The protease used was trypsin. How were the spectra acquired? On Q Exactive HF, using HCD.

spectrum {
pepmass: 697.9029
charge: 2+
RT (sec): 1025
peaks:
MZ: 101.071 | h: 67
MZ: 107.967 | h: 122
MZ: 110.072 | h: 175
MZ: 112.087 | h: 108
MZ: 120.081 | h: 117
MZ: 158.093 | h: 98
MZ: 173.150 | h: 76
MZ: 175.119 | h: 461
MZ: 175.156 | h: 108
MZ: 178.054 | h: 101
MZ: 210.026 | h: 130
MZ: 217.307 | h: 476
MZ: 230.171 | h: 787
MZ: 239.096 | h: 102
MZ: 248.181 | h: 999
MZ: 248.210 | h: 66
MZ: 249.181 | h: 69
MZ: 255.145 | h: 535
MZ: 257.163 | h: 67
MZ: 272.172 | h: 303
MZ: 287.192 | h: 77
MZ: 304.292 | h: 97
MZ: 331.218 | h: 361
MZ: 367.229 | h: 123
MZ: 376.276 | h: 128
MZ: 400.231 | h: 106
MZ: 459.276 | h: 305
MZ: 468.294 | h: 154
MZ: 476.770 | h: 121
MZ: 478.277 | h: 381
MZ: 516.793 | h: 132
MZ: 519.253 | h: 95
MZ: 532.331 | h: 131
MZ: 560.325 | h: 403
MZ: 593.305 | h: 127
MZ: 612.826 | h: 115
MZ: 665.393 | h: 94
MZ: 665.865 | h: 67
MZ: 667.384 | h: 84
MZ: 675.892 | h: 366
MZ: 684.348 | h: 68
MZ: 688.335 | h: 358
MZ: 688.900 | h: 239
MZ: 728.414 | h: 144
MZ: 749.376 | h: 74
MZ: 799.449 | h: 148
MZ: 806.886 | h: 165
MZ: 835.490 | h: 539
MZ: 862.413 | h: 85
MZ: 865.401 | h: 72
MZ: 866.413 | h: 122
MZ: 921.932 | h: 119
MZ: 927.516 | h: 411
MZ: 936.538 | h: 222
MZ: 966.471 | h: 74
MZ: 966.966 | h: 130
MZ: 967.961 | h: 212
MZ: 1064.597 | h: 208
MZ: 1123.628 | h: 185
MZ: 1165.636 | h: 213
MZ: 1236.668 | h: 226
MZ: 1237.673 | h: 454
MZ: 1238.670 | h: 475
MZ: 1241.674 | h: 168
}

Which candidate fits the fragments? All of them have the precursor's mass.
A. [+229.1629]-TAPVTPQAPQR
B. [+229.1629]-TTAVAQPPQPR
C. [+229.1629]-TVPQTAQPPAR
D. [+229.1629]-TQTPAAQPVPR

D, [+229.1629]-TQTPAAQPVPR.

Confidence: 99%
Marked peaks:
230.171,whole tag
835.490,y8
255.145,y2-17
175.119,y1
927.516,b7
560.325,b3
331.218,b1
459.276,b2
272.172,y2
688.900,p-18(2+)
936.538,y9
1064.597,y10
1123.628,b9
468.294,y4
799.449,b6
728.414,b5
532.331,a3
112.087,R-17 immonium
158.093,y1-17
667.384,y6
101.071,Q immonium